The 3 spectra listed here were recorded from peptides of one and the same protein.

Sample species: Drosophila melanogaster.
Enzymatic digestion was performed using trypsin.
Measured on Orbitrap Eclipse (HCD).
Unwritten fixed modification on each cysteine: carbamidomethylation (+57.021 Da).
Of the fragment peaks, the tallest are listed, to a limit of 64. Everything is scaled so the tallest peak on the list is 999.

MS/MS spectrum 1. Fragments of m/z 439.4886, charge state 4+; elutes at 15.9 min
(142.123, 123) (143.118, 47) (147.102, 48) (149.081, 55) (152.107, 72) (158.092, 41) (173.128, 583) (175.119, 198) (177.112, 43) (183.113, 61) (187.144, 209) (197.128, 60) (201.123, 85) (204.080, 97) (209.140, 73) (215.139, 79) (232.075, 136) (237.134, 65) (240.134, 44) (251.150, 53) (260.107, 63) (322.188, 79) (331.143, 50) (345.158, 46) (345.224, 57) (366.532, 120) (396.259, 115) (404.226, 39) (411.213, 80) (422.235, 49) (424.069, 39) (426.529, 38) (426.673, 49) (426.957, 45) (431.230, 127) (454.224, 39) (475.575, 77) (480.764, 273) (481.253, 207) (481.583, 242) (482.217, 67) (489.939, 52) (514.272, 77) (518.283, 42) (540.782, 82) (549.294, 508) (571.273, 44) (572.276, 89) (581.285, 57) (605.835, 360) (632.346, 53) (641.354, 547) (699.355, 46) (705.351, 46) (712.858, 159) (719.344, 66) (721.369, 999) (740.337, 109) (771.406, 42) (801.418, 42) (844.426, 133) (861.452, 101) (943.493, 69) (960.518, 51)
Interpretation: LTVCALHVTQTARER
ID confidence: very strong
Alternatives: n/a
Fragment assignments: 175.119 y1; 632.346 y5; 861.452 y7; 431.230 y7^2; 960.518 y8; 480.764 y8^2; 549.294 y9^2; 366.532 y9^3; 605.835 y10^2; 404.226 y10^3; 641.354 y11^2; 721.369 y12^2; 481.253 y12^3; 514.272 y13^3; 215.139 b2; 158.092 y1-NH3; 844.426 y7-NH3; 943.493 y8-NH3; 540.782 y9-NH3^2; 712.858 y12-NH3^2; 197.128 b2-H2O; 187.144 a2; 173.128 internal-TV-CO; 183.113 internal-TV-H2O; 201.123 internal-TV; 204.080 internal-CA-CO; 209.140 internal-HV-CO; 232.075 internal-CA; 237.134 internal-HV; 251.150 internal-LH; 260.107 internal-VC; 322.188 internal-ALH; 331.143 internal-VCA; 345.158 internal-CAL; 482.217 internal-CALH; 481.583 y12^3+i

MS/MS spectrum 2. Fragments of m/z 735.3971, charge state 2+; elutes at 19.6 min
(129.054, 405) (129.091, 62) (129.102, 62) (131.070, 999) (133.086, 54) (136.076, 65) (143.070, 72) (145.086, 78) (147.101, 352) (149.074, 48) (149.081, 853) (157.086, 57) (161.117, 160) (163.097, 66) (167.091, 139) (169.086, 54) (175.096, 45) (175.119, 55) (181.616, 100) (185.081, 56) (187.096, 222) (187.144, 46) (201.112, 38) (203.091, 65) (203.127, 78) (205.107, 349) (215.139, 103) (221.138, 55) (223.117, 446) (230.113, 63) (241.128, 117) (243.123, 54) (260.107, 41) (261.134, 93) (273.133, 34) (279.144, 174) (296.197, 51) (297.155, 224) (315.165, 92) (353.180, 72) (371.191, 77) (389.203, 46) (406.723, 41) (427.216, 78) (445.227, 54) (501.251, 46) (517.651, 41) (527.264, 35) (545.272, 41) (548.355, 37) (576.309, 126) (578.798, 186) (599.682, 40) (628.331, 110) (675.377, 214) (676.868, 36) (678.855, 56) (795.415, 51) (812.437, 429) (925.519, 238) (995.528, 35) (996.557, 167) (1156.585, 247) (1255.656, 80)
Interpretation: LTVCALHVTQTAR
ID confidence: very strong
Alternatives: n/a
Fragment assignments: 175.119 y1; 576.309 y5; 675.377 y6; 812.437 y7; 406.723 y7^2; 925.519 y8; 996.557 y9; 1156.585 y10; 578.798 y10^2; 1255.656 y11; 628.331 y11^2; 678.855 y12^2; 215.139 b2; 545.272 b5; 795.415 b7; 995.528 b9; 296.197 b3-H2O; 527.264 b5-H2O; 389.203 b7-H2O^2; 187.144 a2

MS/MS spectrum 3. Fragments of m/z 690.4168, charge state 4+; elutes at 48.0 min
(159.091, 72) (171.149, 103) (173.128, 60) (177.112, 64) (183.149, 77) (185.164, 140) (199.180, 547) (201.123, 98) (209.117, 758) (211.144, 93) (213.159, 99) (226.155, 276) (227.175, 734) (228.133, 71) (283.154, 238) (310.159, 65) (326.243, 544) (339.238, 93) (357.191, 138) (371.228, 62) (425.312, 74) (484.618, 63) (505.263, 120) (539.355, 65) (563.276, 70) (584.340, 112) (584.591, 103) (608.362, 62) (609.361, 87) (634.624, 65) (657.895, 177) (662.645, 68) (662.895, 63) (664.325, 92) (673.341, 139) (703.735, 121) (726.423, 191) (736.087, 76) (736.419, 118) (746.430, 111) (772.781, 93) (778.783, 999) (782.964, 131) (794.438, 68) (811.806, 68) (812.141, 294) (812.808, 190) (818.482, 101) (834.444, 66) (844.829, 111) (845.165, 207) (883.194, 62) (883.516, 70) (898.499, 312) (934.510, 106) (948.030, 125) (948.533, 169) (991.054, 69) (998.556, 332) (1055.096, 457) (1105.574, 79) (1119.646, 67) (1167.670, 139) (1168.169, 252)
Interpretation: LLVVPKLTVCALHVTQTARERILK
ID confidence: very strong
Alternatives: n/a
Fragment assignments: 608.362 y10^2; 657.895 y11^2; 726.423 y12^2; 484.618 y12^3; 782.964 y13^2; 818.482 y14^2; 898.499 y15^2; 948.030 y16^2; 998.556 y17^2; 1055.096 y18^2; 703.735 y18^3; 746.430 y19^3; 1167.670 y20^2; 778.783 y20^3; 811.806 y21^3; 844.829 y22^3; 227.175 b2; 326.243 b3; 425.312 b4; 199.180 a2; 173.128 internal-TV-CO; 185.164 internal-LV-CO; 201.123 internal-TV; 213.159 internal-LV; 226.155 internal-PK; 339.238 internal-PKL; 539.355 internal-PKLTV; 845.165 y22^3+i; 948.533 y16^2+i; 1168.169 y20^2+i

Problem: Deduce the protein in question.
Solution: Large ribosomal subunit protein eL18 (RpL18, Q9VS34).

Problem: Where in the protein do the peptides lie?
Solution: LLVVPKLTVCALHVTQTARERILK (92-115), LTVCALHVTQTAR (98-110), LTVCALHVTQTARER (98-112).

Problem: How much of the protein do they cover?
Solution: The sequence coverage is 24 of 188 residues, equal to 13%.